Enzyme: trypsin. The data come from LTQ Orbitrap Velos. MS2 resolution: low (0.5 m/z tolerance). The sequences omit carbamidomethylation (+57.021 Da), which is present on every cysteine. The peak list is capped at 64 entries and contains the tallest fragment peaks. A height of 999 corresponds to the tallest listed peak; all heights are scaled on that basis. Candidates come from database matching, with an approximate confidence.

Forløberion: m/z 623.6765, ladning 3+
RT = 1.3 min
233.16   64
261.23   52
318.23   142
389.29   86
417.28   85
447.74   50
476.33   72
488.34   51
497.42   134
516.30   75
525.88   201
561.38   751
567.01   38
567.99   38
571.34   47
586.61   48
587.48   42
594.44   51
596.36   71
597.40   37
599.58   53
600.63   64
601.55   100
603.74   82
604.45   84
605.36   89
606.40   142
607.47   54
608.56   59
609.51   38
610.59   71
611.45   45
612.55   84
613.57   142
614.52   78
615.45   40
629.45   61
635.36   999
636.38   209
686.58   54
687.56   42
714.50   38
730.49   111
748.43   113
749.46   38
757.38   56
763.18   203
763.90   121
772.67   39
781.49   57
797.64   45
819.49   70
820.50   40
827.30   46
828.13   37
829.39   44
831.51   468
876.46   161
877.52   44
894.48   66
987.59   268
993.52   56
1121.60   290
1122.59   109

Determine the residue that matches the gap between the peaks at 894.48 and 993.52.
Observed difference: 99.04. Matching residue: valine (V). Residue mass: 99.07.

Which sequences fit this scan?
SQGIANPILVGAIPFDTR, confident, 99%

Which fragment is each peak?
- y5, 635.36
- y5++, 318.23
- y6, 748.43
- y7, 819.49
- y8, 876.46
- y11++, 601.55
- b6, 571.34
- b8, 781.49
- b9, 894.48
- b9++, 447.74
- b10, 993.52
- b10++, 497.42
- b11++, 525.88
- b12, 1121.60
- b12++, 561.38
- b16++, 797.64
- y6-H2O, 730.49
- y5 isotope, 636.38
- y6 isotope, 749.46
- y7 isotope, 820.50
- b12 isotope, 1122.59

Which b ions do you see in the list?
b6, b8, b9, b10, b11, b12 and b16.

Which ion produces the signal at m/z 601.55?
The peak at m/z 601.55 is assigned to y11++, which represents the last 11 residues (ILVGAIPFDTR), charge 2+.